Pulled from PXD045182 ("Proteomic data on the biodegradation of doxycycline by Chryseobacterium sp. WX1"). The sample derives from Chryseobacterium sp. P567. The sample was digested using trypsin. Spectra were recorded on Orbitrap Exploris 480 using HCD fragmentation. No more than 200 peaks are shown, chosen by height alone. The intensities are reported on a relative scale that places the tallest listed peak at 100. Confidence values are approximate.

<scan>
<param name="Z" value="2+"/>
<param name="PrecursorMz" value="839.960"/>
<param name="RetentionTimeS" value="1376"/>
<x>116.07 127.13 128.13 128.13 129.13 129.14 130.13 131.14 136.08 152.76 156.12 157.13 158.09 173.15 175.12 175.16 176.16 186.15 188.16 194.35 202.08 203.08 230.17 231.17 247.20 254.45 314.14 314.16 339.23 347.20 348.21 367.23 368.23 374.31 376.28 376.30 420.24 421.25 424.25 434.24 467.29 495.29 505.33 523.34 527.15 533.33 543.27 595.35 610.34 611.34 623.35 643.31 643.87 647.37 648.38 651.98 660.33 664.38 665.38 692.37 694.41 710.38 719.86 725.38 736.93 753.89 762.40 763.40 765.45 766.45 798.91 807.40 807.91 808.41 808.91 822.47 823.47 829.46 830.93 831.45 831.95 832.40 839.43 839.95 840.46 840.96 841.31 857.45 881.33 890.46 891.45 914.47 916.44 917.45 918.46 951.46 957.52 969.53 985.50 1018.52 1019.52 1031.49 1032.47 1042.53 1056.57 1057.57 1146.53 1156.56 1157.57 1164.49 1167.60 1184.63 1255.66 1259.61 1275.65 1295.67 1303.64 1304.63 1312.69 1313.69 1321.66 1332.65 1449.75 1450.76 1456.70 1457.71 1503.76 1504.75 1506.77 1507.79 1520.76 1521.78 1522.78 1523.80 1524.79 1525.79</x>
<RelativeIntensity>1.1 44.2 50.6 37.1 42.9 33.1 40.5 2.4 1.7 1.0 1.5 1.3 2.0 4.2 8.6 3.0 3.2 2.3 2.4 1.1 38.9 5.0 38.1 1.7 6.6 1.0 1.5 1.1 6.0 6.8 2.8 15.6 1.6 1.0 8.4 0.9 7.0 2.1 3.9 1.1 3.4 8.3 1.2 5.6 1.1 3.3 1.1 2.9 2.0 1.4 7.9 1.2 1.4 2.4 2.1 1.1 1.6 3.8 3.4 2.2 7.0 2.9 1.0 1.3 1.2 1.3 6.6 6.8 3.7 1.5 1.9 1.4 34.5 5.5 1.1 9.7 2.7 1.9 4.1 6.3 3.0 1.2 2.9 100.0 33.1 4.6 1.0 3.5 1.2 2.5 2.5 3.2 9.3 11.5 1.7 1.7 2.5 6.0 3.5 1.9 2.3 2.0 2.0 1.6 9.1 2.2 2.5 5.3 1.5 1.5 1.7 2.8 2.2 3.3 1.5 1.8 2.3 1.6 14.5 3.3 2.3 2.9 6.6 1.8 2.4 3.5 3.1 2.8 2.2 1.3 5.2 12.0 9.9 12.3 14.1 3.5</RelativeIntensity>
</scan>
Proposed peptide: [+229.1629]-HGAQSFGAGNFK[+229.1629]
ID confidence: 99%
Modified residues: a TMT 6/10/11-plex tag on the N-terminus and a TMT 6/10/11-plex tag on K12; Chemical formula: C70[13C]8H117N19[15N]2O20; Calculated mass: 1677.8993 Da; Explained intensity: 64%; Backbone bonds with an ion: 11 of 11; Neutral mass: 1677.905 Da
Annotated peaks: 127.13: reporter, 128.13: reporter, 128.13: reporter, 129.13: reporter, 129.14: reporter, 130.13: reporter, 131.14: reporter, 230.17: intact tag, 231.17: intact tag+i, 339.23: a1, 367.23: b1, 368.23: b1+i, 376.28: y1, 424.25: b2, 467.29: a3, 495.29: b3, 505.33: y2-18, 523.34: y2, 595.35: a4, 623.35: b4, 643.31: b11-18(2+), 692.37: b5-18, 694.41: y4, 710.38: b5, 765.45: y5, 766.45: y5+i, 822.47: y6, 823.47: y6+i, 831.45: precursor-17(2+), 831.95: precursor-17(2+)+i, 839.95: precursor(2+), 840.46: precursor(2+)+i, 840.96: precursor(2+)+2i, 857.45: b6, 914.47: b7, 969.53: y7, 985.50: b8, 1042.53: b9, 1056.57: y8, 1057.57: y8+i, 1156.56: b10, 1167.60: y9-17, 1184.63: y9, 1255.66: y10, 1275.65: a11, 1295.67: y11-17, 1303.64: b11, 1304.63: b11+i, 1312.69: y11, 1313.69: y11+i